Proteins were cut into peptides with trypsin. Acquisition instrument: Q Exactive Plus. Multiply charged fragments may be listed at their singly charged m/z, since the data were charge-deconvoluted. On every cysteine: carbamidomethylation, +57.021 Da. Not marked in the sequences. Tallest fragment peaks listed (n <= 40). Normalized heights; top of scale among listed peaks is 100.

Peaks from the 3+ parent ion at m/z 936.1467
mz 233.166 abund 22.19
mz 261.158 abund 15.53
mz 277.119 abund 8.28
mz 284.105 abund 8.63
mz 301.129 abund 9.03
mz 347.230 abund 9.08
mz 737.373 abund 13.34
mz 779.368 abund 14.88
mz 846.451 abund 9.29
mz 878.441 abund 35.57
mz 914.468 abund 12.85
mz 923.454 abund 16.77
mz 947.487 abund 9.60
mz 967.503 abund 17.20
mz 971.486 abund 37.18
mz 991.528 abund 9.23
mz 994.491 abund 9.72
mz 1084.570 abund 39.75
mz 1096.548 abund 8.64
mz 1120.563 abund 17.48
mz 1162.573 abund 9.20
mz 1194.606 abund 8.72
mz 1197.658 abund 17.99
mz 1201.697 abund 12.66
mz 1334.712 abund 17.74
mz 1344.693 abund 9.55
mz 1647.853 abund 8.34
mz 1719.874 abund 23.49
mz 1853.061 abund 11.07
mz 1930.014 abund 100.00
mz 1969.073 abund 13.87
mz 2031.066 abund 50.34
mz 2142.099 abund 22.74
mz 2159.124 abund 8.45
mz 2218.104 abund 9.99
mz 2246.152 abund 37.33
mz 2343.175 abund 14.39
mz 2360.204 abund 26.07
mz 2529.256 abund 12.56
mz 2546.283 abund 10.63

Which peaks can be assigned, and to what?
233.166,a(2)
261.158,b(2)
277.119,internal FE
301.129,internal WN
347.230,y(3)
914.468,y(8)
971.486,y(9)
1084.570,y(10)
1197.658,y(11)
1334.712,y(12)
1719.874,y(15)
1930.014,y(17)
2031.066,y(18)
2142.099,y(19)-NH3
2159.124,y(19)
2246.152,y(20)
2343.175,y(21)-NH3
2360.204,y(21)
2529.256,y(22)-NH3
2546.283,y(22)

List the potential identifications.
LFWNSQTPIEQQHIIGGFSFELSK (prob. 0.99)

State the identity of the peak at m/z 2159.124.
The peak at m/z 2159.124 is the ion y(19), which here means the last 19 residues (QTPIEQQHIIGGFSFELSK), charge 1+.

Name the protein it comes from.
Catalase (DA103_10010, A0A2T4Y1M2), residues 506 to 529 (not unique: other genes encoding it, 7).